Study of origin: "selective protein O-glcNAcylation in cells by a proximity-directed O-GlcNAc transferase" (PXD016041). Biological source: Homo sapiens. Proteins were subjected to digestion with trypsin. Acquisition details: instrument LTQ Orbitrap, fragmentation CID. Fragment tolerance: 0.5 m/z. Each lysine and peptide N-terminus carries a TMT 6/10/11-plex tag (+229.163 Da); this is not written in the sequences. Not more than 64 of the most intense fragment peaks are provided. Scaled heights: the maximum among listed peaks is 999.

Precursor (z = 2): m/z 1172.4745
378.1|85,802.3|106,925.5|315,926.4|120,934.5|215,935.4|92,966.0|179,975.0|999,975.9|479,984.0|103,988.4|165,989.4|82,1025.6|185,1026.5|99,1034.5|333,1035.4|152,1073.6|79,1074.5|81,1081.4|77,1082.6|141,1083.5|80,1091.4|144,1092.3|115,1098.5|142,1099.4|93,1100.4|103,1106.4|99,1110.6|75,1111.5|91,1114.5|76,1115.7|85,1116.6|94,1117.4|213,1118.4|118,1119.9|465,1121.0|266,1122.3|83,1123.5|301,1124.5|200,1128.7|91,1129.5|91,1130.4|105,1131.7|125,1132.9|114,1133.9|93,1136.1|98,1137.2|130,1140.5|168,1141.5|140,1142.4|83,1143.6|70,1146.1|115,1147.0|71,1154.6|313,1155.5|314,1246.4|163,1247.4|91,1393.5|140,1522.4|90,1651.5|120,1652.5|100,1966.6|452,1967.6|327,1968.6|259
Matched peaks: 378.1 y_4; 1098.5 y_10; 802.3 b_6; 988.4 b_8; 1117.4 b_9; 1246.4 b_10; 1393.5 b_11; 1522.4 b_12; 1651.5 b_13; 1966.6 b_16; 1081.4 y_10-NH3; 989.4 b_8 13C; 1118.4 b_9 13C; 1247.4 b_10 13C; 1652.5 b_13 13C; 1967.6 b_16 13C
Ranking:
1) SGPTDDGEEEM[+15.9949]EEDTVTNGS, 90%
Modifications: oxidation on M11; Molecular formula: C88[13C]4H143N22[15N]O46S; Monoisotopic mass: 2342.9383 Da; Intensity explained: 23%; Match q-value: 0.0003; Protein match: U2 small nuclear ribonucleoprotein A' (SNRPA1, P09661); Residues: 236-255; Taxon: Homo sapiens; Order taken from the database: S1-D6, G7-E8, D14-V16, T17-S20